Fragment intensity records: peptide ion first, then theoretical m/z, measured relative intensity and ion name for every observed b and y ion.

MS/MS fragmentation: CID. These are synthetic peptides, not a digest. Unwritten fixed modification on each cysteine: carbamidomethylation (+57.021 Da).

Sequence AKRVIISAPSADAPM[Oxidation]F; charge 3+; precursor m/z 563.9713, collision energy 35
166.086   0.037 "y1"; 200.139   0.002 "b2"; 228.158   0.005 "b4++"; 313.122   0.020 "y2";
341.242   0.007 "b6++"; 356.240   0.002 "b3"; 384.758   0.008 "b7++"; 410.174   0.158 "y3";
420.277   0.036 "b8++"; 468.803   0.012 "b9++"; 481.212   0.044 "y4"; 512.319   0.017 "b10++";
547.838   0.044 "b11++"; 568.393   0.003 "b5"; 596.238   0.009 "y5"; 605.351   0.067 "b12++";
640.870   0.335 "b13++"; 667.276   0.007 "y6"; 681.477   0.009 "b6"; 689.396   0.067 "b14++";
745.887   0.007 "y14++"; 754.308   0.050 "y7"; 762.914   1.000 "b15++"; 768.509   0.012 "b7";
839.546   0.015 "b8"; 851.360   0.013 "y8"; 922.398   0.002 "y9"; 936.599   0.001 "b9";
1009.430   0.003 "y10"; 1023.631   0.001 "b10"; 1122.514   0.001 "y11"; 1209.695   0.002 "b12";
1280.732   0.001 "b13"; 1490.767   0.001 "y14"

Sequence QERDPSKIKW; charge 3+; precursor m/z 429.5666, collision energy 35
167.100   0.002 "y2++"; 205.097   0.092 "y1"; 207.608   0.003 "b3++"; 223.642   0.001 "y3++";
258.108   0.010 "b2"; 313.648   0.031 "b5++"; 331.205   0.009 "y5++"; 357.164   0.017 "b6++";
379.732   0.771 "y6++"; 421.212   0.002 "b7++"; 446.276   0.046 "y3"; 515.296   0.092 "y8++";
529.237   1.000 "b4"; 541.801   0.218 "b9++"; 574.371   0.068 "y4"; 579.817   0.027 "y9++";
626.289   0.010 "b5"; 661.403   0.073 "y5"; 713.321   0.011 "b6"; 758.456   0.097 "y6";
841.416   0.006 "b7"; 873.483   0.001 "y7"; 954.500   0.005 "b8"; 1029.584   0.001 "y8"

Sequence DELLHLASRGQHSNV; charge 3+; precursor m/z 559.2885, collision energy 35
232.129   0.047 "y2"; 245.077   0.429 "b2"; 319.161   0.055 "y3"; 321.154   0.002 "y6++";
358.161   0.338 "b3"; 361.198   0.004 "b6++"; 396.716   0.046 "b7++"; 399.204   0.010 "y7++";
440.232   0.064 "b8++"; 442.720   0.066 "y8++"; 456.220   0.085 "y4"; 471.245   0.139 "b4";
478.239   0.644 "y9++"; 518.283   0.051 "b9++"; 534.781   0.346 "y10++"; 546.793   0.048 "b10++";
584.279   0.008 "y5"; 603.310   0.754 "y11++"; 608.304   0.144 "b5"; 610.823   0.101 "b11++";
641.300   0.024 "y6"; 659.852   1.000 "y12++"; 679.352   0.485 "b12++"; 716.394   0.880 "y13++";
721.388   0.093 "b6"; 722.868   0.247 "b13++"; 779.890   0.401 "b14++"; 780.916   0.217 "y14++";
792.425   0.034 "b7"; 797.401   0.005 "y7"; 879.457   0.005 "b8"; 884.433   0.026 "y8";
955.470   0.068 "y9"; 1035.558   0.002 "b9"; 1068.554   0.029 "y10"; 1092.580   0.002 "b10";
1220.638   0.022 "b11"